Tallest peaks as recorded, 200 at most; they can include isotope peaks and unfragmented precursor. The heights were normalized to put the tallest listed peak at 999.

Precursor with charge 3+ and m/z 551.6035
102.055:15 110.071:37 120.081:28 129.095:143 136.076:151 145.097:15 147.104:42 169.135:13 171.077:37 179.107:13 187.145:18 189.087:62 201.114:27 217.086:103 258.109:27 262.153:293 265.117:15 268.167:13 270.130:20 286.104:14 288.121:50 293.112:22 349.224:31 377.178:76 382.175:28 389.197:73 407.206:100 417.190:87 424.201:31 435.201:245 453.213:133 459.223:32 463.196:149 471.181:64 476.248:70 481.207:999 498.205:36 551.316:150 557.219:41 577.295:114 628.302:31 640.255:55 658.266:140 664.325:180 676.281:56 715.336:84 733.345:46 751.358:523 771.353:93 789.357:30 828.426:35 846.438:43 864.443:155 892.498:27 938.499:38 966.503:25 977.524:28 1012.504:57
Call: TDSEAATLLSSTVDSR
Match confidence: 99%
Close rivals: none found
Theoretical neutral mass: 1651.7901 Da | Error: -0.8 ppm | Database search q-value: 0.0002 | Observed mass: 1651.789 Da
Peak annotations: [(751.358, "y7"), (262.153, "y2"), (664.325, "y6"), (864.443, "y8"), (658.266, "b7-H2O"), (577.295, "y5"), (217.086, "b2"), (771.353, "b8-H2O"), (377.178, "y3"), (476.248, "y4"), (189.087, "a2"), (676.281, "b7"), (288.121, "int SEA"), (733.345, "y7-H2O"), (846.438, "y8-H2O"), (557.219, "b6-H2O"), (459.223, "y4-NH3"), (789.357, "b8"), (977.524, "y9"), (102.055, "imm E"), (286.104, "b3-H2O")]

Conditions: Enzymatic digestion was performed using trypsin.